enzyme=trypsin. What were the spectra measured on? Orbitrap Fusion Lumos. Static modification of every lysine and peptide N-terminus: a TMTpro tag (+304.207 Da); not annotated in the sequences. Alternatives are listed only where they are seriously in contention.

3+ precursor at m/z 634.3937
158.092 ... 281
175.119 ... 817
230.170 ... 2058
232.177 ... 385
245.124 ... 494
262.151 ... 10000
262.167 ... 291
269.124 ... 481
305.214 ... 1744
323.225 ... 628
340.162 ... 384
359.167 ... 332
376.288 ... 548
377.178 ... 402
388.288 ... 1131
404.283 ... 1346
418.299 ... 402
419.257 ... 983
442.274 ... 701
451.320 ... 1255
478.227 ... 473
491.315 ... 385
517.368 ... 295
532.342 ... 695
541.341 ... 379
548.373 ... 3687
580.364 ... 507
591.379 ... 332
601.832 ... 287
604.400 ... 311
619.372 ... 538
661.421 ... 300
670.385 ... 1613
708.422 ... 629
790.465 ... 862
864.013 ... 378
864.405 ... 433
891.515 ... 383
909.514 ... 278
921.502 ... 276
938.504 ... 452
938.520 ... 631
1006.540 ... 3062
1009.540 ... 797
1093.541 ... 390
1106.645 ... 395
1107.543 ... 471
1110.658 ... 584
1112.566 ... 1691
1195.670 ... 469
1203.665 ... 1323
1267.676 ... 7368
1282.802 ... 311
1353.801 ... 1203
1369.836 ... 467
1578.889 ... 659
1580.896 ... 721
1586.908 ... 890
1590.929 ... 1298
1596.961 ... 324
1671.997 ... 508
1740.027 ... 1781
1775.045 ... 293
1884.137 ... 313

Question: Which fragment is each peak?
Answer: 451.320 = y1 +K; 548.373 = y2 +P; 591.379 = y6^2; 1282.802 = y7 +T; 1369.836 = y8 +S; 419.257 = b1 +N; 532.342 = b2 +L; 619.372 = b3 +S; 921.502 = b7; 1353.801 = b8 +K; 305.214 = cleaved tag

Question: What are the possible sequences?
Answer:
1. NLSTGSGKPK (99%)

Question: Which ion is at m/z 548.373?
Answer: m/z 548.373: y2, the last 2 residues (PK), charge 1+.

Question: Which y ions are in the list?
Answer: y1, y2, y6, y7 and y8.

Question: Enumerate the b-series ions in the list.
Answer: b1, b2, b3, b7 and b8.